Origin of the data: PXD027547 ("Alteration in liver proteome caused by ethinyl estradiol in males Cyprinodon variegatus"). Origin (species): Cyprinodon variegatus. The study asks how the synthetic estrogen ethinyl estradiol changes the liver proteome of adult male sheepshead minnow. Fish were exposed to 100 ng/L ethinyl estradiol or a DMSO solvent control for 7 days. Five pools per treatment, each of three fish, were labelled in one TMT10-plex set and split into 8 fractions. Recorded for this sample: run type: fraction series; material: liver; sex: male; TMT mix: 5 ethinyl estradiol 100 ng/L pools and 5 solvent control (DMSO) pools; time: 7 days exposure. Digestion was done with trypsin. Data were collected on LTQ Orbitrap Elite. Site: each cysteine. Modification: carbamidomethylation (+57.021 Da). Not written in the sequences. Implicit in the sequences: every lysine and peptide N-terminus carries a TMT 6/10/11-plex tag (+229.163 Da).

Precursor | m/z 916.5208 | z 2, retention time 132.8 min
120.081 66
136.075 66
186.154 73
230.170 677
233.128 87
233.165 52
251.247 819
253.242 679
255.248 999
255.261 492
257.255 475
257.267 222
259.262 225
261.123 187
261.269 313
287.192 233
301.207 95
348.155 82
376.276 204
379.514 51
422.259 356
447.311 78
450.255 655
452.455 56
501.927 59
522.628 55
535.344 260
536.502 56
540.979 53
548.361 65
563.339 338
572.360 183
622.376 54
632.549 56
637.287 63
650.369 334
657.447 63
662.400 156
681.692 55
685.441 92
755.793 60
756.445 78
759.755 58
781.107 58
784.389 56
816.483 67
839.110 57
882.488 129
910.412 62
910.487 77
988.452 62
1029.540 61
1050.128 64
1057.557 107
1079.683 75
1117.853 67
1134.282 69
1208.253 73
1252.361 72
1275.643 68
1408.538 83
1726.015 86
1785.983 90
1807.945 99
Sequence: GYISPYFINTAK
Estimated probability: 99%
Runners-up: nothing close
Modified residues: only the fixed ones | Formula: C82[13C]8H136N16[15N]2O22 | Monoisotopic mass: 1831.0286 Da | Share of listed intensity explained: 36% | Protein: 60 kDa heat shock protein, mitochondrial (A0A3Q2DP15) | Position in protein: 222-233 | Species: Cyprinodon variegatus
Identified fragments:
376.276  y1 +K
447.311  y2 +A
548.361  y3 +T
662.400  y4 +N
287.192  b1 +G
450.255  b2 +Y
563.339  b3 +I
650.369  b4 +S
910.487  b6 +PY
1057.557  b7 +F
422.259  a2
535.344  a3
622.376  a4
882.488  a6
348.155  internal SPY
120.081  immonium F
136.075  immonium Y
230.170  tag ion